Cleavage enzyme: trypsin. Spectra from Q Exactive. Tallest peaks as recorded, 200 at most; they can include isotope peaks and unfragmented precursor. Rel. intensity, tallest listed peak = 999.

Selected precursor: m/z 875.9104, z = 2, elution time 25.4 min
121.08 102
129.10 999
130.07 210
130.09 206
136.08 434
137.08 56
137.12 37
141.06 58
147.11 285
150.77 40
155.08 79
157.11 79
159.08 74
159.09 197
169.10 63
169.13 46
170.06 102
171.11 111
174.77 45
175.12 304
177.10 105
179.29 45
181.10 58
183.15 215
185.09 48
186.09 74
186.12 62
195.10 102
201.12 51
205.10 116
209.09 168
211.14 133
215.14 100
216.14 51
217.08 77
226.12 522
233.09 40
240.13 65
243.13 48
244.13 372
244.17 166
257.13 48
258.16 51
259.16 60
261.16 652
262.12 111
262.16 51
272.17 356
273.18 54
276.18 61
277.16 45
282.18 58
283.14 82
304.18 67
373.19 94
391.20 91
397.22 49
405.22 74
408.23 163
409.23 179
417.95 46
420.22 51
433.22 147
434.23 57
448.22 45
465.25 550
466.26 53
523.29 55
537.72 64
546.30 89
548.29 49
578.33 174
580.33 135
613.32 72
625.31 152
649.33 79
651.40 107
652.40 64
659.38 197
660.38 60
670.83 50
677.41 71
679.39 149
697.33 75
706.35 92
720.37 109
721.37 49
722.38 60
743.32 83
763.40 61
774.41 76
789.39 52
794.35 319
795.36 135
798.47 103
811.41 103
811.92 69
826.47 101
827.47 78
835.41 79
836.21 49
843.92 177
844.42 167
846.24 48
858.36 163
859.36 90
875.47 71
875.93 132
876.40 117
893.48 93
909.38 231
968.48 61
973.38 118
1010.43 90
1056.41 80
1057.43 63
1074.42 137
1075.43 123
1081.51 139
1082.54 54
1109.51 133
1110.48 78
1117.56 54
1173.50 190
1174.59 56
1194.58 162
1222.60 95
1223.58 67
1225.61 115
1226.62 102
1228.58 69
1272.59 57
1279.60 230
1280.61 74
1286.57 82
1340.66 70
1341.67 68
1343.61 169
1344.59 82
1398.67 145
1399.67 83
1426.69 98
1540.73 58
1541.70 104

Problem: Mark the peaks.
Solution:
m/z 129.10: y1-H2O
m/z 130.09: y1-NH3
m/z 136.08: immonium Y
m/z 137.08: immonium Y isotope
m/z 147.11: y1
m/z 244.13: y2-NH3
m/z 261.16: y2
m/z 262.16: y2 isotope
m/z 276.18: a2
m/z 304.18: b2
m/z 391.20: y3-NH3
m/z 405.22: a3
m/z 408.23: y3
m/z 433.22: b3
m/z 448.22: y4-NH3
m/z 465.25: y4
m/z 537.72: b8^2
m/z 578.33: y5
m/z 677.41: y6
m/z 743.32: b5
m/z 794.35: b13-NH3^2
m/z 843.92: precursor-CH4SO^2
m/z 844.42: precursor-CH4SO^2 isotope
m/z 858.36: b6
m/z 859.36: b6 isotope
m/z 893.48: y8
m/z 909.38: b7-CH4SO
m/z 973.38: b7
m/z 1010.43: b8-CH4SO
m/z 1056.41: b8-H2O
m/z 1074.42: b8
m/z 1173.50: b9
m/z 1279.60: b11-CH4SO
m/z 1280.61: b11-CH4SO isotope
m/z 1286.57: b10
m/z 1343.61: b11

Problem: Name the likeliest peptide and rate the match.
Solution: {"RFEM[+15.9949]YN[+0.9840]DTVLGFNK": 0.99}